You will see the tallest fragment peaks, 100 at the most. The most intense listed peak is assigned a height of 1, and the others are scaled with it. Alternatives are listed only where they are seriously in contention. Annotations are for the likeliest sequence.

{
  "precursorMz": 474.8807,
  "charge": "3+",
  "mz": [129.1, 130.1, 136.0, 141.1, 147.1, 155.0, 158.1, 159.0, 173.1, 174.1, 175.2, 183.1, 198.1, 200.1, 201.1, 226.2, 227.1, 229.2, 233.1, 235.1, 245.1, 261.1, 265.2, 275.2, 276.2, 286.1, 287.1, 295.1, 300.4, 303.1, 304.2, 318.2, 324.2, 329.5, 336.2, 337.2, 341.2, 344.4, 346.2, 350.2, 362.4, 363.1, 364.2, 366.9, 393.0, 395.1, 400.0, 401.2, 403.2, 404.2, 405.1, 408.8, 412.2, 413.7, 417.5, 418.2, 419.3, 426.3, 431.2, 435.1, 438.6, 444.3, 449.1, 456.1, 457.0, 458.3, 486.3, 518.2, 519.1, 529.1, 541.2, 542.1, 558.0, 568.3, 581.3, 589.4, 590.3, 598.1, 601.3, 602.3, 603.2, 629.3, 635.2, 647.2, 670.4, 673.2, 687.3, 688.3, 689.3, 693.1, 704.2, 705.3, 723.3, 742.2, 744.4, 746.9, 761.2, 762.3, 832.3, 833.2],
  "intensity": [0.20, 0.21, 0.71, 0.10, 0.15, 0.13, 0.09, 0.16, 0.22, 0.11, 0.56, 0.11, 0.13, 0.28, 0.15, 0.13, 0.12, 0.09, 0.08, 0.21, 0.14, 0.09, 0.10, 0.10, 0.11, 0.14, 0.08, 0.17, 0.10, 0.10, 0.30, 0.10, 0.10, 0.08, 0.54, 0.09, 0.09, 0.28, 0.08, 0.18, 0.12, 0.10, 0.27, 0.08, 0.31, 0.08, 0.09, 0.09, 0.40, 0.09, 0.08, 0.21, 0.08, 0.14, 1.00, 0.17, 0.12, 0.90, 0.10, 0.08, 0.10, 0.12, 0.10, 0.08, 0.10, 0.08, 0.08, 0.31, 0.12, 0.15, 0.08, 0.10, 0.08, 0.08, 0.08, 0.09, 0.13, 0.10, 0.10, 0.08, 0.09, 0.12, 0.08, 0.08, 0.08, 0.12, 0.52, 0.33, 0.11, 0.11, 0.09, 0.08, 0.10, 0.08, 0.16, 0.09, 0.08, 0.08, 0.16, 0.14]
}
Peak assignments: nothing assigned
Top candidate: no peptide assigned
Neutral mass: 1421.620 Da

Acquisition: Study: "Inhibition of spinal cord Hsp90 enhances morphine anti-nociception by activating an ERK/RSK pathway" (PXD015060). The analysed material came from Mus musculus. Conditions of this sample: material: spinal cord lysate; extract: SDS-PAGE gel slice, in-gel trypsin digest. Instrument used: Orbitrap Fusion Lumos. The fragment scans are low resolution (about ±0.5 m/z).